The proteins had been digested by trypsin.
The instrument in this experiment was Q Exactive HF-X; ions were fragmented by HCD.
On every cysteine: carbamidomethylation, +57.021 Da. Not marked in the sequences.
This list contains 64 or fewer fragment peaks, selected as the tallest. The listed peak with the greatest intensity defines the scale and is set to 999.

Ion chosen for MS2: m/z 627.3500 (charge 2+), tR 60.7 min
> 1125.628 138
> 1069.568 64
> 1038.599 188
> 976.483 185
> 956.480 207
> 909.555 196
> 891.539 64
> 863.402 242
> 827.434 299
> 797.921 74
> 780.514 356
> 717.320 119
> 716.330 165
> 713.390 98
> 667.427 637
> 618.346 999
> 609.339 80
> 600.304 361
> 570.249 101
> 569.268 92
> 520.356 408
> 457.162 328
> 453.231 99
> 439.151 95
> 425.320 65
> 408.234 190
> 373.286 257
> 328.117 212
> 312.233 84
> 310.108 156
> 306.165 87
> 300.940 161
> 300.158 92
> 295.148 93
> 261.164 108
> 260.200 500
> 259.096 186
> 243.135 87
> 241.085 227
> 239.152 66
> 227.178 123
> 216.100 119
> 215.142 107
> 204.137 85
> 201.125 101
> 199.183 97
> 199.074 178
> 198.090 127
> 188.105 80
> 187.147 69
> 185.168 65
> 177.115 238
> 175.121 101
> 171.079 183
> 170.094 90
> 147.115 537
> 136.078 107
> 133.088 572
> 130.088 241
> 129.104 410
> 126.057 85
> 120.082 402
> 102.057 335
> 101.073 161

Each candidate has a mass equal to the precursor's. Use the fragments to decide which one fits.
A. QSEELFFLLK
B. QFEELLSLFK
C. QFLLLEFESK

Choice A (QSEELFFLLK).

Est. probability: 0.99
Peak identities: 147.115: y(1); 260.200: y(2); 373.286: y(3); 520.356: y(4); 667.427: y(5); 780.514: y(6); 909.555: y(7); 1038.599: y(8); 1125.628: y(9); 216.100: b(2); 129.104: y(1)-H2O; 130.088: y(1)-NH3; 891.539: y(7)-H2O; 198.090: b(2)-H2O; 199.074: b(2)-NH3; 328.117: b(3)-NH3; 457.162: b(4)-NH3; 569.268: b(5)-H2O; 570.249: b(5)-NH3; 716.330: b(6)-H2O; 717.320: b(6)-NH3; 863.402: b(7)-H2O; 976.483: b(8)-H2O; 101.073: a(1); 188.105: a(2); 618.346: prec-H2O^2+; 199.183: internal-LL-CO; 215.142: internal-EL-CO; 227.178: internal-LL; 241.085: internal-EE-H2O; 243.135: internal-EL; 259.096: internal-EE; 261.164: internal-LF; 295.148: internal-FF; 408.234: internal-LFF; 102.057: immonium E; 120.082: immonium F